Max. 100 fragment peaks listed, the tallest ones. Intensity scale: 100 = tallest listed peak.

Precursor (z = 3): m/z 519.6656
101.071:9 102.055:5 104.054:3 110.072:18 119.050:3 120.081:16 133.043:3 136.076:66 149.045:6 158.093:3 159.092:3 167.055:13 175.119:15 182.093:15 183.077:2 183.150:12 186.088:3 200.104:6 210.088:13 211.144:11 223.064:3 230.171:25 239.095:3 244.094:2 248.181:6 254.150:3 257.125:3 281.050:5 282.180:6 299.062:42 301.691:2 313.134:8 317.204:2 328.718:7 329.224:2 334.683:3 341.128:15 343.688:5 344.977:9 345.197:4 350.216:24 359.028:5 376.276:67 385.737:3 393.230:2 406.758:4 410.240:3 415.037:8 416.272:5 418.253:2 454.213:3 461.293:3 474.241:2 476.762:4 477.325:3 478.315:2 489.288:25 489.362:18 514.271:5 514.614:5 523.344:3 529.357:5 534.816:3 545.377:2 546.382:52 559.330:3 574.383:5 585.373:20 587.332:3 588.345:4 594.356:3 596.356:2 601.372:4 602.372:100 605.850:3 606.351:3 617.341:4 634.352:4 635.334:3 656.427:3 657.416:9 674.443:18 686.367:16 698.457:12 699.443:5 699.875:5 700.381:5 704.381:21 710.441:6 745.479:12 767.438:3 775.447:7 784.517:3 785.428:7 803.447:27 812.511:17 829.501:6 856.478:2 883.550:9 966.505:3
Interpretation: (tmt)-STALPLAQGIK(tmt) (99%)
Modified residues: a TMT 6/10/11-plex tag on the N-terminus and a TMT 6/10/11-plex tag on K11 | Chemical formula: C65[13C]8H127N15[15N]2O19 | Precursor mass error: +3.0 ppm | Explained intensity: 40% | Backbone bonds with an ion: 9 of 10 | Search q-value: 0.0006 | Protein: Alpha-aminoadipic semialdehyde dehydrogenase (Aldh7a1, Q64057) | Location: 527-537 | Measured neutral mass: 1555.975 Da | Termini: one end was not made by the enzyme
Identified fragments: 101.071 (immonium Q), 230.171 (intact tag), 257.125 (AQG internal), 282.180 (ALP internal), 317.204 (b1), 376.276 (y1), 410.240 (PLAQ internal), 418.253 (b2), 461.293 (a3), 478.315 (y7^2), 489.288 (b3), 489.362 (y2), 529.357 (y3-NH3), 546.382 (y3), 574.383 (a4), 602.372 (b4), 656.427 (y4-H2O), 657.416 (y4-NH3), 674.443 (y4), 745.479 (y5), 784.517 (a6), 812.511 (b6), 883.550 (b7)

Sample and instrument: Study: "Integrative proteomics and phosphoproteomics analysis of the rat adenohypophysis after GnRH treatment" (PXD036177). Taxonomy: Rattus norvegicus. Peptides were produced with trypsin as the protease. Acquisition: HCD on Q Exactive HF.